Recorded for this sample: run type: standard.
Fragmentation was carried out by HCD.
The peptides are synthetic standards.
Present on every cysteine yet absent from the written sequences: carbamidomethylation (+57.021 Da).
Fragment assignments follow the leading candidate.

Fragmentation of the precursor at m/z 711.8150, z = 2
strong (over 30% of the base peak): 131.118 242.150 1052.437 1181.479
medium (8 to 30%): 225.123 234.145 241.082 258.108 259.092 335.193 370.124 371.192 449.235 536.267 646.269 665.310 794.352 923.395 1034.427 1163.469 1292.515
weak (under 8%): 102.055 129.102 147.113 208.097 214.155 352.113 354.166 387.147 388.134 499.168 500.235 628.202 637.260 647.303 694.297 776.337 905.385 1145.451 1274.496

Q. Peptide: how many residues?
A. 12 amino acid residues.

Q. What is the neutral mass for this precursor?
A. From (m/z − 1.00728) × 2 we get 1421.615 Da.

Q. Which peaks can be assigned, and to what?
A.
mz,ion
147.113,y1 +K
234.145,y2 +S
335.193,y3 +T
449.235,y4 +N
536.267,y5 +S
665.310,y6 +E
794.352,y7 +E
923.395,y8 +E
1052.437,y9 +E
1181.479,y10 +E
242.150,b2 +LQ
371.192,b3 +E
500.235,b4 +E
129.102,y1-H2O
647.303,y6-H2O
776.337,y7-H2O
905.385,y8-H2O
1034.427,y9-H2O
1163.469,y10-H2O
1292.515,y11-NH3
646.269,y11-H2O(2+)
225.123,b2-NH3
354.166,b3-NH3
214.155,a2
241.082,internal EE-H2O
258.108,internal QE
259.092,internal EE
370.124,internal EEE-H2O
388.134,internal EEE
102.055,immonium E

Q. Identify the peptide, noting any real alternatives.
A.
1. LQEEEEESNTSK (prob. 0.99)

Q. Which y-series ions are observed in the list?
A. y1, y2, y3, y4, y5, y6, y7, y8, y9 and y10.

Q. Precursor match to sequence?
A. The calculated value is m/z 711.8152, and the resulting error is -0.2 ppm.